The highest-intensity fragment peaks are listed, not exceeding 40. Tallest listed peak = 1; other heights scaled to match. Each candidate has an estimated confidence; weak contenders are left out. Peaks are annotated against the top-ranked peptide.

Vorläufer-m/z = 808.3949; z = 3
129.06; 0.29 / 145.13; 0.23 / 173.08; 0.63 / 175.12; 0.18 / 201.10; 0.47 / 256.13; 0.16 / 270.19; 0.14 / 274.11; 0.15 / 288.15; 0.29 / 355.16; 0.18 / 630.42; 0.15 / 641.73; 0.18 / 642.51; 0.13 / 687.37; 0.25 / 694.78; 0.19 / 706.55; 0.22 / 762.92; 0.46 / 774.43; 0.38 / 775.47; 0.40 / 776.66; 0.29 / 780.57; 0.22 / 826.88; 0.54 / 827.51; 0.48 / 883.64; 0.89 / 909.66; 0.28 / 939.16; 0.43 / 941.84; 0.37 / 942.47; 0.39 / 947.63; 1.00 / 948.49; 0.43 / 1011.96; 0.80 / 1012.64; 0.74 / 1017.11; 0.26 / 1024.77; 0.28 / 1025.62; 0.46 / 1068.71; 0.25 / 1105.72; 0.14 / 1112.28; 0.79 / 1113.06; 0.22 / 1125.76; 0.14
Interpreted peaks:
| m/z | ion |
|---|---|
| 175.12 | y1+ |
| 274.11 | y4++ |
| 641.73 | y10++ |
| 706.55 | y11++ |
| 762.92 | y12++ |
| 826.88 | y13++ |
| 883.64 | y14++ |
| 947.63 | y15++ |
| 1011.96 | y16++ |
| 1068.71 | y17++ |
| 1112.28 | y18++ |
| 201.10 | b2+ |
| 288.15 | b3+ |
| 1012.64 | b9+ |
| 939.16 | b16++ |
| 270.19 | b3-H2O+ |
| 173.08 | a2+ |
| 630.42 | a6+ |
Possible identities: {"AESLEQLQLEYTSVREENER": 0.99}
Formula: C101H163N29O40
Error: +0.7 ppm
Bond coverage: 11 of 19
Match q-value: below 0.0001
Species: Mus musculus
Precursor neutral mass: 2422.163 Da

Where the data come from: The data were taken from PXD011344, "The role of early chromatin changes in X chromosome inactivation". Sample source (organism): Mus musculus. Recorded for this sample: strain: TX1072 female embryonic stem cell line or derived clone; material: embryonic stem cell nuclear extract; extract: anti-FLAG immunoprecipitation, on-bead digest. For digestion, trypsin was used. Tandem mass spectra were obtained on Orbitrap Fusion by means of HCD fragmentation. Fragment m/z values are accurate only to about 0.5.